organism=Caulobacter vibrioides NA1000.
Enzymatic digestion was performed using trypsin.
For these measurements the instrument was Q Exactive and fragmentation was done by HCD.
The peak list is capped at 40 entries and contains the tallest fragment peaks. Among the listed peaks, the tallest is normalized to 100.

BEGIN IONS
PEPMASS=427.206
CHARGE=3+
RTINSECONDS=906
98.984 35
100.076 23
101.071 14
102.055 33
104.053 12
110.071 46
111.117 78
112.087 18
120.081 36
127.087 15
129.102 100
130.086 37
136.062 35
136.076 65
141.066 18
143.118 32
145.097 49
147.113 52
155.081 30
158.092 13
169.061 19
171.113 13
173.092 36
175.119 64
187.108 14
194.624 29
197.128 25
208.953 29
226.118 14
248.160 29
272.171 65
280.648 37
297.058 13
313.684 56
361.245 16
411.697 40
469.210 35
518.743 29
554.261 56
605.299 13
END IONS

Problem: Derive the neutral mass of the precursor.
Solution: That works out to 1278.596 Da: (m/z − 1.00728) × 3.

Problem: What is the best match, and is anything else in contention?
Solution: ATAVDFDGDGRR
Estimated probability: 99%

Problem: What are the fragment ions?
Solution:
* 175.119 = y1 +R
* 194.624 = y3++ +GR
* 280.648 = y5++ +GD
* 411.697 = y7++ +FD
* 469.210 = y8++ +D
* 518.743 = y9++ +V
* 554.261 = y10++ +A
* 173.092 = b2 +AT
* 605.299 = b6
* 158.092 = y1-NH3
* 155.081 = b2-H2O
* 226.118 = b3-H2O
* 145.097 = a2
* 112.087 = immonium R-NH3
* 120.081 = immonium F

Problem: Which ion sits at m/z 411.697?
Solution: The ion y7++ gives the peak at m/z 411.697; it corresponds to the last 7 residues (FDGDGRR), charge 2+.

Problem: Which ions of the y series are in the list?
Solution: y1, y3, y5, y7, y8, y9 and y10.

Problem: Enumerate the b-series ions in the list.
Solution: b2 and b6.

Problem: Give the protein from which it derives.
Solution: Membrane-bound lytic murein transglycosylase B (CCNA_03431, A0A0H3CBK3), residues 224 to 235.